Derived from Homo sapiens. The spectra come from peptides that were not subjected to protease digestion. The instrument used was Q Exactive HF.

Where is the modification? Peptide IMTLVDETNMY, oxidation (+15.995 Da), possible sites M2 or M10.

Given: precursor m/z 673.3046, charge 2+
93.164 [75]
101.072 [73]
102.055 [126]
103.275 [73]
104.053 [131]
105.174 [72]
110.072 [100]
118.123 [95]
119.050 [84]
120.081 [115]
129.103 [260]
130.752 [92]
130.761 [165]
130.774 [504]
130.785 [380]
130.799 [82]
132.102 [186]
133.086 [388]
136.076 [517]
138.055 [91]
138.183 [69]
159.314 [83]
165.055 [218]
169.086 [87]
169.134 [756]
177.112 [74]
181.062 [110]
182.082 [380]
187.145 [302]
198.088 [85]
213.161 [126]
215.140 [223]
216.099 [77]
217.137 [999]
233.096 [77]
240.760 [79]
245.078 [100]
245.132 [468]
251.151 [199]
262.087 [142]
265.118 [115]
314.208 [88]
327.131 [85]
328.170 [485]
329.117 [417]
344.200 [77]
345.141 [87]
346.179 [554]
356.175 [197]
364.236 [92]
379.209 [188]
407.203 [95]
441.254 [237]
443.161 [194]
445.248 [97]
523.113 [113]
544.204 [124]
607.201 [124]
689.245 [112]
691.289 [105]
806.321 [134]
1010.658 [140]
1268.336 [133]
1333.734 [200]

IMTLVDETNM(+15.99)Y, modified at M10. The observation of b2 at 245.132, y2 at 329.117 and b3 at 346.179 is consistent with M10 and inconsistent with M2.

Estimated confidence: 99%
Labelled peaks: 102.06 = imm(E), 104.05 = imm(M), 136.08 = imm(Y), 182.08 = y1, 217.14 = a2, 245.13 = b2, 265.12 = y2-CH4SO, 314.21 = int. TLV, 327.13 = int. ETN-H2O, 328.17 = b3-H2O, 329.12 = y2, 345.14 = int. ETN, 346.18 = b3, 441.25 = b4-H2O, 443.16 = y3, 445.25 = int. MTLV, 544.20 = y4